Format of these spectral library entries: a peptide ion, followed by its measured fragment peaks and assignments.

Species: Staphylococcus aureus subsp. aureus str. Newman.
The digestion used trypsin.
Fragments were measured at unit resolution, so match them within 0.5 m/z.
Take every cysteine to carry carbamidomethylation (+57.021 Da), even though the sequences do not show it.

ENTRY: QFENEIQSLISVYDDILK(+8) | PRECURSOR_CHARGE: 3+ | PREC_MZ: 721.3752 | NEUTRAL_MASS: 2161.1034
# Mass,rel. int.,Annotation
381.38,0.06,y3
401.20,0.05,
454.48,0.04,
463.37,0.05,
467.49,0.05,
470.65,0.18,
471.38,0.04,
479.90,0.11,
496.44,0.06,y4
499.82,0.06,
536.37,0.69,b9-18(2+)
537.49,0.13,
545.32,0.27,b9(2+)
592.65,0.09,
601.90,0.61,b10(2+)
608.40,0.10,
611.38,0.24,y5
621.31,0.20,
627.58,0.09,
636.44,0.52,b11-18(2+)
645.51,0.32,b11(2+)
685.85,0.76,b12-18(2+)
691.96,0.11,
693.52,0.12,
703.54,0.48,
709.63,0.17,
712.16,0.08,
754.03,0.09,
761.55,0.10,b6
773.69,0.09,
774.51,1.00,y6
776.45,0.19,b13(2+)
785.52,0.13,
794.24,0.11,
799.58,0.09,
872.51,0.13,b7-17
873.62,0.31,y7
876.22,0.11,
881.84,0.11,
889.72,0.21,
893.26,0.16,
930.99,0.14,
948.03,0.17,b16(2+)
955.82,0.16,
958.60,0.26,b8-18
959.71,0.25,
960.64,0.76,y8
995.83,0.15,b17-18(2+)
1004.75,0.18,b17(2+)
1014.50,0.07,
1020.89,0.06,
1024.56,0.09,
1072.68,0.10,
1073.68,0.33,y9
1089.75,0.20,b9
1090.98,0.05,
1104.83,0.07,
1112.56,0.04,
1171.82,0.04,
1185.84,0.08,
1201.92,0.04,
1202.78,0.11,b10
1271.72,0.10,b11-18
1273.88,0.06,y11
Certainty: 99%

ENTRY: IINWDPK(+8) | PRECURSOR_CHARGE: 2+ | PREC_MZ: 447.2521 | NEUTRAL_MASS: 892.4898
# Mass,rel. int.,Annotation
137.16,0.02,y1-18
185.19,0.02,
199.17,0.18,a2
217.19,0.01,
227.13,0.20,b2
232.23,0.01,
233.27,0.02,
234.17,0.04,y2-18
235.17,0.01,
249.18,0.01,
250.37,0.01,
251.20,0.05,
252.19,0.31,y2
279.22,0.01,
301.21,0.01,
314.24,0.01,
318.33,0.01,
334.44,0.02,y5(2+)
341.19,0.04,b3
411.32,0.05,
424.35,0.08,
428.54,0.07,
429.35,0.14,
432.46,0.07,
434.70,0.05,
437.69,0.22,
438.40,0.23,precursor-18(2+)
490.57,0.02,
509.55,0.03,
527.34,0.05,b4
539.98,0.05,
541.06,0.03,
547.49,0.03,
552.04,0.07,
553.24,0.08,y4
557.61,0.07,
612.74,0.02,
613.64,0.03,
614.48,0.02,
625.50,0.02,
642.37,0.51,b5
643.62,0.02,
666.41,0.10,
667.42,1.00,y5
693.62,0.01,
714.41,0.02,
722.49,0.01,
779.47,0.01,
780.59,0.06,y6
Certainty: 99%

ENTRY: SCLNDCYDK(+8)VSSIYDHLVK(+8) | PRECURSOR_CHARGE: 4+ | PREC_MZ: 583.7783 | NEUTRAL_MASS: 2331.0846
# Mass,rel. int.,Annotation
212.97,0.01,
248.06,0.03,b2
270.13,0.01,
391.68,0.01,
504.40,0.02,
535.48,0.02,y9(2+)
557.82,0.02,
562.27,0.09,a5
565.45,0.02,
571.02,0.02,
572.03,0.02,
619.70,0.04,
620.49,0.03,
632.27,0.01,
652.23,0.03,
658.27,0.27,y16(3+)
689.67,0.03,
690.34,0.04,
695.96,1.00,y17(3+)
701.46,0.03,y12-18(2+)
710.70,0.02,
748.68,0.01,
749.42,0.04,y18(3+)
766.59,0.02,
781.71,0.02,
782.51,0.06,y6
783.50,0.02,y6 13C
872.17,0.02,
929.76,0.04,y15(2+)
965.96,0.02,
966.73,0.01,
982.66,0.01,
983.74,0.01,
986.74,0.01,
Certainty: 99%

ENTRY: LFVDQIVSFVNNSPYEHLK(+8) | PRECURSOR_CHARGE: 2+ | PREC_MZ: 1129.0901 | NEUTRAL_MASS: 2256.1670
# Mass,rel. int.,Annotation
357.23,0.05,
576.24,0.05,
585.41,0.04,b5-18
603.44,0.09,b5
640.45,0.05,
716.41,0.15,b6
717.47,0.04,b6 13C
770.66,0.05,
785.65,0.08,
794.50,0.27,y6
795.56,0.12,y6 13C
815.55,0.09,b7
874.97,0.06,
881.55,0.27,y7
882.91,0.14,
883.72,0.09,
892.00,0.09,y15(2+)
932.71,0.11,
949.46,0.11,y16(2+)
950.17,0.10,
989.88,0.05,
995.62,0.18,y8
996.59,0.08,y8 13C
999.29,0.17,y17(2+)
1002.55,0.05,
1031.75,0.11,b9-18
1043.73,0.07,
1049.72,0.05,b9
1052.35,0.06,
1073.35,0.08,
1092.63,0.13,y9-17
1103.20,0.09,
1109.66,0.55,y9
1110.68,0.21,y9 13C
1111.89,0.19,
1112.69,0.07,
1148.81,0.09,b10
1149.71,0.05,b10 13C
1205.02,0.06,
1207.76,0.04,
1208.75,0.56,y10
1209.79,0.14,y10 13C
1288.72,0.05,
1289.65,0.06,
1338.90,0.07,
1343.74,0.05,
1355.73,0.32,y11
1356.91,0.17,y11 13C
1407.78,0.06,
1425.03,0.07,
1425.82,0.11,y12-17
1426.98,0.05,y12-17 13C
1442.83,1.00,y12
1443.85,0.61,y12 13C
1446.95,0.04,b13-17
1463.91,0.10,b13
1524.00,0.06,y13-18
1524.93,0.08,y13-17
1541.91,0.62,y13
1542.95,0.43,y13 13C
1654.94,0.18,y14
1655.99,0.07,y14 13C
1854.20,0.04,
1880.82,0.07,
Certainty: 99%